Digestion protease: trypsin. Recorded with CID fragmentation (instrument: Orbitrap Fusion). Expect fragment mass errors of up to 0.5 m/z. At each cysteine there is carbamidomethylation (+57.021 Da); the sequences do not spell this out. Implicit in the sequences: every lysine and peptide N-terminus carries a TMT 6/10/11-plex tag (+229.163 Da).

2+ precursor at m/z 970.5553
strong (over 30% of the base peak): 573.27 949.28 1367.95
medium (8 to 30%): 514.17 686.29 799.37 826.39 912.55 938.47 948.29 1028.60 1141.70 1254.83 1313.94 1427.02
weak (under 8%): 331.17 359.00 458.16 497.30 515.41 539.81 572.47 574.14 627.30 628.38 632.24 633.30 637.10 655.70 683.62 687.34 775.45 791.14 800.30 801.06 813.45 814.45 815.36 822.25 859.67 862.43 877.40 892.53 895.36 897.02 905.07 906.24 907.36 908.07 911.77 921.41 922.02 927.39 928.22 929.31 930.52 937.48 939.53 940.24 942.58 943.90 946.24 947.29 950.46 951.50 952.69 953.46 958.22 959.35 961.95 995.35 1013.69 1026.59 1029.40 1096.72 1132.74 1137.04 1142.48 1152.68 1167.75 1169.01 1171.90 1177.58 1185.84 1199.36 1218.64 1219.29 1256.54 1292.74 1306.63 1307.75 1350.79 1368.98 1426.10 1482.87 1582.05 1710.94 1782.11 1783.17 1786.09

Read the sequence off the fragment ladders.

A precursor at m/z 970.5553 with charge 2+ means a neutral mass of 1939.096 Da.

With water plus a proton (19.018) as the starting point, the y ladder from the C-terminus reads:
y ion 514.17: +495.15 = a stretch that the mass alone does not identify
y ion 627.30: +113.13 = L/I
y ion 826.39: +199.09 = a gap that may be A + Q (this step gives no order)
y ion 927.39: +101.00 = T
y ion 1028.60: +101.21 = T
y ion 1141.70: +113.10 = L/I
y ion 1254.83: +113.13 = L/I
y ion 1367.95: +113.12 = L/I
y ion 1482.87: +114.92 = D
y ion 1582.05: +99.18 = V
Step from the last y ion to MH+: 358.05 = E with the terminal +229.16

b fragments, read from the N-terminus, starting with one proton (1.007):
b2 458.16: +457.15 = a gap that may be D + L/I, or E + V, or M + P, or N + N, after taking off the terminal +229.16 (this step gives no order)
b3 573.27: +115.11 = D
b4 686.29: +113.02 = L/I
b5 799.37: +113.08 = L/I
b6 912.55: +113.18 = L/I
b7 1013.69: +101.14 = T
b9 1185.84: +172.15 = a gap that may be A + T, or D + G (this step gives no order)
b10 1313.94: +128.10 = Q
b11 1427.02: +113.08 = L/I
Subtracting water and the last b ion from MH+: 495.07 = a stretch that the mass alone does not identify

From b 1185.84, y 826.39 and the neutral mass: 71.12 = A

Partial sequence: EVDLLLTTAQL<gap 495.15>. Read L as L or I.

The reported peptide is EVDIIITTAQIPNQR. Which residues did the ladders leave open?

PNQR accounts for the 495.15 gap (calc. 495.255).
The peptide's calculated mass is 1939.094 Da.

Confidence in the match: 0.99
Peak annotations: 331.17 [a1] | 458.16 [b2] | 497.30 [y4-NH3] | 514.17 [y4] | 573.27 [b3] | 574.14 [b3 isotope] | 627.30 [y5] | 686.29 [b4] | 687.34 [b4 isotope] | 799.37 [b5] | 800.30 [b5 isotope] | 826.39 [y7] | 912.55 [b6] | 927.39 [y8] | 928.22 [y8 isotope] | 1013.69 [b7] | 1028.60 [y9] | 1029.40 [y9 isotope] | 1096.72 [b8-H2O] | 1141.70 [y10] | 1167.75 [b9-H2O] | 1185.84 [b9] | 1254.83 [y11] | 1313.94 [b10] | 1350.79 [y12-NH3] | 1367.95 [y12] | 1368.98 [y12 isotope] | 1427.02 [b11] | 1482.87 [y13] | 1582.05 [y14]